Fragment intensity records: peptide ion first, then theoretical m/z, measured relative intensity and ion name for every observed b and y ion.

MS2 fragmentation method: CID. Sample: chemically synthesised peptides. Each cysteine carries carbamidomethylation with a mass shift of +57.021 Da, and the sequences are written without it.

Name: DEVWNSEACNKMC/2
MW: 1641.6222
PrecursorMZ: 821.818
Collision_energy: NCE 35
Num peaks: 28
245.0768 11 b2
310.0890 25 y2
344.1452 22 b3
438.1839 18 y3
500.1883 2 y8^2
530.2245 23 b4
552.2269 27 y4
557.2097 1 y9^2
644.2675 19 b5
650.2494 73 y10^2
667.2775 23 b11^2
699.7836 36 y11^2
712.2575 59 y5
731.2995 17 b6
732.7977 26 b12^2
764.3049 12 y12^2
783.2946 81 y6
860.3421 17 b7
912.3372 30 y7
931.3792 22 b8
999.3693 64 y8
1091.4098 18 b9
1113.4122 68 y9
1205.4528 16 b10
1299.4915 37 y10
1333.5477 39 b11
1398.5599 3 y11
1464.5883 100 b12

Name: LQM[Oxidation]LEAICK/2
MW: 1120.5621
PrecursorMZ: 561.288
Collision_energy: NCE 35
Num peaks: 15
242.1499 32 b2
307.1435 20 y2
389.1853 10 b3
420.2275 9 y3
440.7170 4 y7^2
491.2646 20 y4
502.2694 6 b4
504.7463 17 y8^2
620.3073 19 y5
631.3120 7 b5
702.3491 6 b6
733.3913 31 y6
815.4332 12 b7
880.4267 100 y7
975.4638 7 b8

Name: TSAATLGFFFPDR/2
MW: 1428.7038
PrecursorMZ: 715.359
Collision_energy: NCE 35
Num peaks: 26
260.1241 3 b3
290.1459 1 y2
331.1612 4 b4
387.1987 45 y3
414.7056 6 y6^2
432.2089 4 b5
443.2163 1 y7^2
499.7584 2 y8^2
534.2671 64 y4
545.2930 16 b6
550.2822 3 y9^2
585.8007 6 y10^2
602.3144 8 b7
621.3193 11 y11^2
664.8353 3 y12^2
681.3355 42 y5
749.3828 9 b8
828.4039 29 y6
885.4254 100 y7
896.4512 22 b9
998.5094 24 y8
1043.5197 17 b10
1099.5571 19 y9
1170.5942 7 y10
1241.6313 2 y11
1255.5994 2 b12

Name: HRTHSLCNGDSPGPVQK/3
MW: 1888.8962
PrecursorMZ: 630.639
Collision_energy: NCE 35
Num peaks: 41
187.6235 2 y3^2
236.1499 1 y4^2
266.6406 4 b4^2
275.1714 12 y2
294.1673 13 b2
310.1566 9 b5^2
313.1870 6 y6^2
356.7030 2 y7^2
366.6986 16 b6^2
374.2398 3 y3
395.2150 4 b3
446.7140 27 b7^2
471.2926 16 y4
499.7487 4 y10^2
503.7354 43 b8^2
528.3140 15 y5
532.2739 44 b4
579.7640 14 y11^2
589.7596 100 b10^2
619.3059 86 b5
625.3668 32 y6
679.8221 5 y13^2
681.8020 5 b12^2
710.3127 32 b13^2
712.3988 64 y7
732.3900 23 b6
748.3516 4 y14^2
758.8391 3 b14^2
798.8754 18 y15^2
808.3734 50 b15^2
827.4258 17 y8
872.4026 42 b16^2
876.9260 6 y16^2
884.4472 28 y9
892.4207 3 b7
998.4902 23 y10
1006.4636 1 b8
1158.5208 15 y11
1178.5120 5 b10
1271.6049 2 y12
1358.6368 2 y13

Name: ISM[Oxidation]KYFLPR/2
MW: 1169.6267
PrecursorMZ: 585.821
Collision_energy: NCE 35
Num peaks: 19
175.1190 4 y1
201.1234 2 b2
272.1717 30 y2
348.1588 4 b3
385.2558 24 y3
412.2449 11 y6^2
450.2384 1 b7^2
476.2537 14 b4
485.7626 46 y7^2
529.2786 75 y8^2
532.3242 61 y4
639.3171 15 b5
695.3875 100 y5
786.3855 11 b6
823.4825 35 y6
899.4695 16 b7
970.5179 5 y7
996.5223 3 b8
1057.5499 1 y8

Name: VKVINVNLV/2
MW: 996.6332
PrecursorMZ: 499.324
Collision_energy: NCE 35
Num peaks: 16
228.1707 25 b2
231.1703 15 y2
327.2391 8 b3
345.2133 30 y3
384.2423 6 b7^2
440.3231 100 b4
444.2816 17 y4
449.7896 6 y8^2
554.3661 14 b5
558.3246 51 y5
653.4344 39 b6
671.4086 7 y6
767.4774 30 b7
770.4771 18 y7
880.5615 29 b8
898.5720 2 y8

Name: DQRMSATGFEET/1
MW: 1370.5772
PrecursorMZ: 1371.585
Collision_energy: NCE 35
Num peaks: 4
1123.4836 9 b10
1128.4990 3 y10
1252.5262 12 b11
1256.5576 100 y11

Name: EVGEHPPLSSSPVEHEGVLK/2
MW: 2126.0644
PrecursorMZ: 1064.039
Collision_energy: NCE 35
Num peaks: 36
416.2867 13 y4
545.3293 5 y5
552.2413 26 b5
609.2935 2 b12^2
649.2940 5 b6
658.8277 2 b13^2
682.3882 15 y6
739.8961 2 y14^2
788.4225 65 y15^2
791.8784 3 b15^2
811.4308 6 y7
856.9520 21 y16^2
859.4308 7 b8
884.9105 15 b17^2
910.4993 2 y8
921.4733 2 y17^2
934.4447 42 b18^2
946.4629 4 b9
949.9839 19 y18^2
990.9867 60 b19^2
999.5182 31 y19^2
1007.5520 16 y9
1033.4949 5 b10
1094.5841 9 y10
1120.5270 6 b11
1181.6161 9 y11
1217.5797 2 b12
1268.6481 11 y12
1316.6481 11 b13
1381.7322 4 y13
1445.6907 14 b14
1478.7849 16 y14
1575.8376 100 y15
1582.7496 5 b15
1711.7922 7 b16
1712.8966 5 y16

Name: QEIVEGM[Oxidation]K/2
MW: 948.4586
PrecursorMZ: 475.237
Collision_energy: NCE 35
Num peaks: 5
346.6860 38 y6^2
351.1697 100 y3
480.2122 75 y4
579.2807 88 y5
692.3647 38 y6

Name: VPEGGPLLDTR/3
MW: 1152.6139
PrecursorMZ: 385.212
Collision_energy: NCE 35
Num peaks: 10
175.1190 3 y1
252.6425 13 y4^2
276.1666 15 y2
326.1711 62 b3
357.7109 3 y6^2
391.1936 26 y3
440.2140 8 b5
504.2776 25 y4
537.2667 32 b6
650.3508 100 b7

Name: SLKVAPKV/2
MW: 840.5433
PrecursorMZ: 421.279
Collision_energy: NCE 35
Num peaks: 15
201.1234 28 b2
246.1812 11 y2
298.6920 2 b6^2
321.2209 100 y6^2
329.2183 9 b3
343.2340 52 y3
362.7394 69 b7^2
377.7629 9 y7^2
414.2711 40 y4
428.2867 26 b4
499.3239 72 b5
513.3395 65 y5
596.3766 33 b6
641.4344 61 y6
724.4716 19 b7

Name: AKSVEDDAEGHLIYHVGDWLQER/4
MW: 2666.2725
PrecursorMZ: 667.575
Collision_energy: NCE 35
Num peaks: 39
200.1394 1 b2
432.2201 2 y3
501.7538 2 y8^2
545.3042 3 y4
555.9547 15 y13^3
570.2833 5 y9^2
574.9619 2 y14^3
588.9565 5 b16^3
607.9637 3 b17^3
617.9761 1 y15^3
626.7938 2 b12^2
630.3093 2 b6
641.6551 13 y16^3
646.3060 9 b18^3
651.8149 2 y10^2
679.9974 4 y17^3
683.3359 2 b13^2
708.3569 6 y11^2
718.3397 4 y18^3
731.3835 7 y5
745.3363 3 b7
746.0272 3 b20^3
761.3539 11 y19^3
764.8990 6 y12^2
788.7134 1 b21^3
794.3767 15 y20^3
823.3874 100 y21^3
831.7275 1 b22^3
833.4285 16 y13^2
846.4105 3 y6
861.9391 5 y14^2
903.4319 15 y7
926.4604 3 y15^2
945.4160 2 b9
961.9790 3 y16^2
1002.4374 5 b10
1019.4925 2 y17^2
1077.0060 4 y18^2
1141.5272 6 y19^2

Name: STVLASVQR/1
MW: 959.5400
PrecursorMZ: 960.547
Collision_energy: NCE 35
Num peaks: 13
288.1554 12 b3
303.1775 16 y2
401.2395 30 b4
402.2459 27 y3
472.2766 100 b5
489.2780 41 y4
559.3086 40 b6
560.3151 54 y5
658.3770 12 b7
673.3992 46 y6
772.4676 39 y7
786.4356 4 b8
873.5153 6 y8

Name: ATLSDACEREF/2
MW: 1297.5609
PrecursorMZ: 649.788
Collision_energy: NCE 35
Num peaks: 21
286.1761 1 b3
295.1288 3 y2
373.2082 6 b4
451.2299 18 y3
488.2351 17 b5
502.7269 10 b9^2
507.2033 10 y8^2
559.2722 16 b6
563.7453 35 y9^2
567.2482 100 b10^2
580.2725 21 y4
614.2692 13 y10^2
719.3029 6 b7
740.3032 22 y5
811.3403 27 y6
848.3455 13 b8
926.3672 30 y7
1004.4466 21 b9
1013.3993 36 y8
1126.4834 8 y9
1133.4891 13 b10